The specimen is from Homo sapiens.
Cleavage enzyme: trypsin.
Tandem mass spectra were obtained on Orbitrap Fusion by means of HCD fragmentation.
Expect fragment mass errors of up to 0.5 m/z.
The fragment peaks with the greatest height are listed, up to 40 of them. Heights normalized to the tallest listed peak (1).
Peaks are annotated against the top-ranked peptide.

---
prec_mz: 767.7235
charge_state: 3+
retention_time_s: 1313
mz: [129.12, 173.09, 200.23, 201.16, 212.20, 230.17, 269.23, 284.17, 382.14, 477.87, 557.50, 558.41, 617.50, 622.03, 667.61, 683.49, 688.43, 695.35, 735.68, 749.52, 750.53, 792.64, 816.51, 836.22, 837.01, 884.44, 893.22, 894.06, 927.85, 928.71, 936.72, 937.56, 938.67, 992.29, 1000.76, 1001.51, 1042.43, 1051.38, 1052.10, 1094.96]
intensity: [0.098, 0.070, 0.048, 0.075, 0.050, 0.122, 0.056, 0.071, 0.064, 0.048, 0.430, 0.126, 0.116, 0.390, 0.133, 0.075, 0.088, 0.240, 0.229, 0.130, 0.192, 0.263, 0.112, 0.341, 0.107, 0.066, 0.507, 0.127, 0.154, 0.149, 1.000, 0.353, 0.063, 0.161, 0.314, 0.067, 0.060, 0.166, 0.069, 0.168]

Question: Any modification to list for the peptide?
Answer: No.

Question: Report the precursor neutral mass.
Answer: The m/z less the proton mass (1.00728), all multiplied by 3, is 2300.149 Da.

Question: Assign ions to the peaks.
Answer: y19²⁺ (936.72), y18²⁺ (893.22), y12²⁺ (557.50), y13²⁺ (622.03), y17²⁺ (836.22), y20²⁺ (1000.76), y16²⁺ (792.64), y21-H2O³⁺ or y21-NH3³⁺ (695.35), y15²⁺ (735.68), y22²⁺ (1094.96), y21²⁺ (1051.38), y20³⁺ (667.61), y7 (617.50), y8 (688.43), b2 (201.16), b3-H2O (284.17), a2 (173.09)

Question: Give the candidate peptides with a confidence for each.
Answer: LSTQSNSNNIEPARTAGGSGLAR - 0.99

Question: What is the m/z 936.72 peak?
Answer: mz=936.72; ion=y19²⁺; description=the last 19 residues (SNSNNIEPARTAGGSGLAR), charge 2+

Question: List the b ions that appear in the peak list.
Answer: b2.